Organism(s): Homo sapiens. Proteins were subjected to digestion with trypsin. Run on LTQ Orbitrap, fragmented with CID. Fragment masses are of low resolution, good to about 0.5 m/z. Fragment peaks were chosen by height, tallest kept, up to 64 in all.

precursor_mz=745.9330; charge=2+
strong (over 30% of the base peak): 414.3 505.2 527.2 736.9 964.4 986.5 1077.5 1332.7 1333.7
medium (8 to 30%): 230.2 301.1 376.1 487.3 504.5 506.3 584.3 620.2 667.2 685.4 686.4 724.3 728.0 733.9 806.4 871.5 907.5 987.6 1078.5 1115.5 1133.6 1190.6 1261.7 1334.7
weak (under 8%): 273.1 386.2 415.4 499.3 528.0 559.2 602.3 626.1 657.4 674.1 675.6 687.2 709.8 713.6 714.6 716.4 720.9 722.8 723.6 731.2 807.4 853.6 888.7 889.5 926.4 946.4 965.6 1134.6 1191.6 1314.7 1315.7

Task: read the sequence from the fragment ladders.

The precursor ion (m/z 745.9330, charge 2+) has a neutral mass of 1489.851 Da.

Series: y; read from: C-terminus; start: water plus a proton (19.018):
y1 376.1: +357.1 = K(+229.16)
y2 505.2: +129.1 = E
y3 620.2: +115.0 = D
y4 806.4: +186.2 = W
y5 907.5: +101.1 = T
y6 964.4: +56.9 = G
y7 1077.5: +113.1 = L/I
y8 1190.6: +113.1 = L/I
Step from the final y ion to the whole peptide (MH+): 300.3 = A with the terminal +229.16

From the N-terminus, the b series, with one proton (1.007) as its origin:
b1 301.1: +300.1 = A with the terminal +229.16
b2 414.3: +113.2 = L/I
b3 527.2: +112.9 = L/I
b4 584.3: +57.1 = G
b5 685.4: +101.1 = T
b6 871.5: +186.1 = W
b7 986.5: +115.0 = D
b8 1115.5: +129.0 = E
From the end of the b ladder to the whole peptide (MH+, less water): 357.3 = K(+229.16)

Spectrum assigned to [TMT6plex]-ALLGTWDEK[TMT6plex] (calc. 1489.855 Da). The steps do not tell L from I, so the letters chosen there are not shown by the ladders.

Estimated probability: 0.99
Ions assigned: 273.1 a1 | 301.1 b1 | 376.1 y1 | 386.2 a2 | 414.3 b2 | 415.4 b2 M+1 | 487.3 y2-H2O | 499.3 a3 | 505.2 y2 | 506.3 y2 M+1 | 527.2 b3 | 584.3 b4 | 602.3 y3-H2O | 620.2 y3 | 657.4 a5 | 685.4 b5 | 736.9 prec-H2O^2+ | 806.4 y4 | 807.4 y4 M+1 | 871.5 b6 | 889.5 y5-H2O | 907.5 y5 | 946.4 y6-H2O | 964.4 y6 | 965.6 y6 M+1 | 986.5 b7 | 987.6 b7 M+1 | 1077.5 y7 | 1078.5 y7 M+1 | 1115.5 b8 | 1190.6 y8 | 1191.6 y8 M+1